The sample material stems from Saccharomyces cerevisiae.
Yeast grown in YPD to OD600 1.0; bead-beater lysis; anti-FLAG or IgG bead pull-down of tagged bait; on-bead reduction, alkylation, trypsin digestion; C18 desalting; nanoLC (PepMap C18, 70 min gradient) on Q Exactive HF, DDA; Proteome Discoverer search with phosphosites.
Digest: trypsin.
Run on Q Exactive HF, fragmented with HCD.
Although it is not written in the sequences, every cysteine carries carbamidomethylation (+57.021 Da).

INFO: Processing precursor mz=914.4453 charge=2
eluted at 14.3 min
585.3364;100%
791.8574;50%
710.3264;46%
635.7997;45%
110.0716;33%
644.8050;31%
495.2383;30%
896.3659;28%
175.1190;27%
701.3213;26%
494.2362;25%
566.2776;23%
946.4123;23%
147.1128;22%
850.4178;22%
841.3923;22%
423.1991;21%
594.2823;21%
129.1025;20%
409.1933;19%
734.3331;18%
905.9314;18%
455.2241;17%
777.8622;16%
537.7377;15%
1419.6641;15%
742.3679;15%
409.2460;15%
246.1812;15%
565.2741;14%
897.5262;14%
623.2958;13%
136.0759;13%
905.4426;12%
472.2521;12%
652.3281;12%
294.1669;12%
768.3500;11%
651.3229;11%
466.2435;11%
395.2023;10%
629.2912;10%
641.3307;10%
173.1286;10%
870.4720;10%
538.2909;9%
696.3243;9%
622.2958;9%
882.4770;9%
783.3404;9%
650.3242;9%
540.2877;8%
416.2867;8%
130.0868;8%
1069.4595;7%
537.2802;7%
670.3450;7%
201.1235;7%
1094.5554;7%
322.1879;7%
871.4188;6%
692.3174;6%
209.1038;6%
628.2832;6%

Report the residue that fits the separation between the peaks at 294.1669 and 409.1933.
The difference is 115.0264, which corresponds to aspartate (D), residue mass 115.0269.

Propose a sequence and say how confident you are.
HRDPNNPDQLTMYVK (99%)

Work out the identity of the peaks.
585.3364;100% none
791.8574;50% b13++
710.3264;46% b12++
635.7997;45% b11-H2O++
110.0716;33% H immonium
644.8050;31% b11++
495.2383;30% none
896.3659;28% none
175.1190;27% none
701.3213;26% b12-H2O++
494.2362;25% none
566.2776;23% none
946.4123;23% b8+
147.1128;22% y1+
850.4178;22% none
841.3923;22% b14++
423.1991;21% internal-PNNP
594.2823;21% b10++
129.1025;20% y1-H2O+
409.1933;19% b3+
734.3331;18% b6+
905.9314;18% parent-NH3++
455.2241;17% none
777.8622;16% none
537.7377;15% b9++
1419.6641;15% none
742.3679;15% none
409.2460;15% y3+
246.1812;15% y2+
565.2741;14% none
897.5262;14% none
623.2958;13% none
136.0759;13% Y immonium
905.4426;12% parent-H2O++
472.2521;12% none
652.3281;12% none
294.1669;12% b2+
768.3500;11% none
651.3229;11% none
466.2435;11% none
395.2023;10% none
629.2912;10% none
641.3307;10% y5+
173.1286;10% none
870.4720;10% none
538.2909;9% none
696.3243;9% none
622.2958;9% none
882.4770;9% y7+
783.3404;9% b13-NH3++
650.3242;9% none
540.2877;8% y4+
416.2867;8% none
130.0868;8% y1-NH3+
1069.4595;7% none
537.2802;7% none
670.3450;7% none
201.1235;7% none
1094.5554;7% y9+
322.1879;7% none
871.4188;6% none
692.3174;6% none
209.1038;6% none
628.2832;6% none

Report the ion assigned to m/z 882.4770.
m/z 882.4770 is labelled y7+, which refers to the last 7 residues (QLTMYVK), charge 1+.

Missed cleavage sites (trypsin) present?
n = 1; after R2.

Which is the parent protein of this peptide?
Ferric/cupric reductase transmembrane component 1 (FRE1, P32791), residues 471 to 485.

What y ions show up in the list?
y1, y2, y3, y4, y5, y7 and y9.